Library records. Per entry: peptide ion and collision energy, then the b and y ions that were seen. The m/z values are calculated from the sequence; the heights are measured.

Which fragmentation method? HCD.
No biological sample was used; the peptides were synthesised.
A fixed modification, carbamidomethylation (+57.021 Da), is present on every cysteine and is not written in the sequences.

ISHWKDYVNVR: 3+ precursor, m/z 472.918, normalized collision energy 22
201.123 ... 12 <b2>
384.195 ... 12 <b6 2+>
388.230 ... 50 <y3>
465.727 ... 25 <b7 2+>
487.299 ... 25 <y4>
515.261 ... 25 <b8 2+>
540.285 ... 62 <y8 2+>
608.815 ... 75 <y9 2+>
652.331 ... 100 <y10 2+>
765.389 ... 12 <y6>

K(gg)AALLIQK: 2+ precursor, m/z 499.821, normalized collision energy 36
147.113 ... 66 <y1>
275.171 ... 72 <y2>
314.182 ... 22 <b2>
385.219 ... 34 <b3>
388.255 ... 51 <y3>
498.303 ... 41 <b4>
501.340 ... 37 <y4>
611.388 ... 79 <b5>
614.424 ... 25 <y5>
685.461 ... 100 <y6>
724.472 ... 26 <b6>
756.498 ... 77 <y7>

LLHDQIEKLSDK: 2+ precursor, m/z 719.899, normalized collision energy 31
147.113 ... 12 <y1>
262.140 ... 8 <y2>
349.172 ... 22 <y3>
364.234 ... 22 <b3>
462.256 ... 13 <y4>
479.261 ... 9 <b4>
538.285 ... 2 <y9 2+>
590.351 ... 10 <y5>
606.815 ... 98 <y10 2+>
607.320 ... 46 <b5>
646.846 ... 6 <b11 2+>
663.357 ... 21 <y11 2+>
719.393 ... 98 <y6>
720.404 ... 100 <b6>
832.477 ... 9 <y7>
849.446 ... 8 <b7>
960.536 ... 13 <y8>
977.541 ... 4 <b8>
1075.563 ... 27 <y9>
1090.625 ... 3 <b9>
1212.622 ... 11 <y10>

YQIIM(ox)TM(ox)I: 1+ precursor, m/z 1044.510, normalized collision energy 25
279.137 ... 19 <y2>
292.129 ... 45 <b2>
380.185 ... 46 <y3>
405.213 ... 62 <b3>
518.297 ... 29 <b4>
527.220 ... 100 <y4>
640.304 ... 49 <y5>
665.333 ... 55 <b5>
753.388 ... 24 <y6>
766.380 ... 30 <b6>
913.416 ... 35 <b7>

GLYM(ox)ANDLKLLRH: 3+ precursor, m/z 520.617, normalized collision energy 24
156.077 ... 2 <y1>
171.113 ... 17 <b2>
312.178 ... 1 <y2>
333.724 ... 2 <y5 2+>
334.176 ... 8 <b3>
390.266 ... 14 <y6 2+>
425.262 ... 2 <y3>
447.780 ... 2 <y7 2+>
481.212 ... 4 <b4>
504.801 ... 6 <y8 2+>
538.346 ... 4 <y4>
540.320 ... 27 <y9 2+>
552.249 ... 1 <b5>
613.837 ... 44 <y10 2+>
666.441 ... 1 <y5>
695.369 ... 100 <y11 2+>
702.887 ... 2 <b12 2+>
781.319 ... 2 <b7>

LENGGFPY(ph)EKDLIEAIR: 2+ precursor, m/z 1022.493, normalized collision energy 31
175.119 ... 14 <y1>
243.134 ... 7 <b2>
288.203 ... 5 <y2>
357.177 ... 2 <b3>
359.240 ... 16 <y3>
471.220 ... 4 <b5>
488.283 ... 13 <y4>
601.367 ... 9 <y5>
618.288 ... 5 <b6>
665.326 ... 4 <y10 2+>
713.853 ... 100 <y11 2+>
787.387 ... 25 <y12 2+>
815.897 ... 9 <y13 2+>
829.478 ... 16 <y7>
844.408 ... 21 <y14 2+>
901.430 ... 29 <y15 2+>
965.951 ... 5 <y16 2+>
1086.615 ... 10 <y9>
1329.645 ... 8 <y10>
1330.535 ... 1 <b11>
1426.698 ... 93 <y11>
1573.766 ... 5 <y12>
1630.788 ... 2 <y13>
1687.809 ... 1 <y14>

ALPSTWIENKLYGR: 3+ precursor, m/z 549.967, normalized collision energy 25
185.128 ... 11 <b2>
375.716 ... 3 <y6 2+>
395.204 ... 3 <y3>
508.288 ... 3 <y4>
589.819 ... 4 <y9 2+>
640.343 ... 11 <y10 2+>
683.859 ... 14 <y11 2+>
732.386 ... 100 <y12 2+>
750.426 ... 1 <y6>
879.468 ... 1 <y7>
992.552 ... 1 <y8>

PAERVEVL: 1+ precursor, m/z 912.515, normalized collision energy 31
169.097 ... 9 <b2>
298.140 ... 12 <b3>
454.241 ... 59 <b4>
553.309 ... 18 <b5>
615.382 ... 59 <y5>
682.352 ... 100 <b6>
781.420 ... 59 <b7>